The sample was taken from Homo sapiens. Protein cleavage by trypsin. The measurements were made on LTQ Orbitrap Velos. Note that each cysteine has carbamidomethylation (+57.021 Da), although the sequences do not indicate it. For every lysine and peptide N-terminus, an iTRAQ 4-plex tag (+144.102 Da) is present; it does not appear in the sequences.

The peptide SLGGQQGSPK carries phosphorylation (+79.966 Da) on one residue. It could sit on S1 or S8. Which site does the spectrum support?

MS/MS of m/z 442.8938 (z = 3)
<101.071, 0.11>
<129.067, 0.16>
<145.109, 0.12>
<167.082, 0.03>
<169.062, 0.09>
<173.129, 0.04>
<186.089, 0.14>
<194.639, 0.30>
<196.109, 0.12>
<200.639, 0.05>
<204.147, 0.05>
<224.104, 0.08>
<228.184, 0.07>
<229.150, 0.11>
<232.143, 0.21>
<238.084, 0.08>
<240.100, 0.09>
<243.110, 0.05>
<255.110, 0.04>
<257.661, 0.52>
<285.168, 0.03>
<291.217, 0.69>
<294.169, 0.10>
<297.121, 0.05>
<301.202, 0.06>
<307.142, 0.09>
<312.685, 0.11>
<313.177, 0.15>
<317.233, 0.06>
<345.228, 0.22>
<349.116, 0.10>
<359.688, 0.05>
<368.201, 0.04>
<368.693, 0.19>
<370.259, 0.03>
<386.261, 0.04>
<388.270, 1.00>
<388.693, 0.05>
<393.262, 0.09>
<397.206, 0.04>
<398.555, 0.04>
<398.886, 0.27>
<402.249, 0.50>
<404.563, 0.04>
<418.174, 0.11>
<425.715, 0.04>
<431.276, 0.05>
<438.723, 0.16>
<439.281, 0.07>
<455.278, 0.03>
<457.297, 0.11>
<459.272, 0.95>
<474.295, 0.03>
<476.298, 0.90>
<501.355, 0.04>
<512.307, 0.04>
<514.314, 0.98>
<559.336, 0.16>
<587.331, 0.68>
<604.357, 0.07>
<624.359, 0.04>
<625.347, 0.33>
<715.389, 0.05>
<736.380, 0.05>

Assigned site S8: SLGGQQGS(ph)PK. S8 fits b3+ at 402.249, b4+ at 459.272 and b5+ at 587.331; the alternative, S1, fails to.

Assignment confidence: firm, 99%
Identified fragments:
* 388.270 = y2+
* 514.314 = y4-H3PO4+
* 459.272 = b4+
* 291.217 = y1+
* 587.331 = b5+
* 257.661 = y4-H3PO4++
* 402.249 = b3+
* 194.639 = y2++
* 345.228 = b2+
* 232.143 = b1+
* 559.336 = a5+
* 186.089 = internal-GQ
* 145.109 = tag ion
* 101.071 = Imm-Q
* 229.150 = y3-H3PO4++
* 457.297 = y3-H3PO4+
* 317.233 = a2+
* 243.110 = internal-GGQ
* 431.276 = a4+
* 715.389 = b6+
* 204.147 = a1+
* 370.259 = y2-H2O+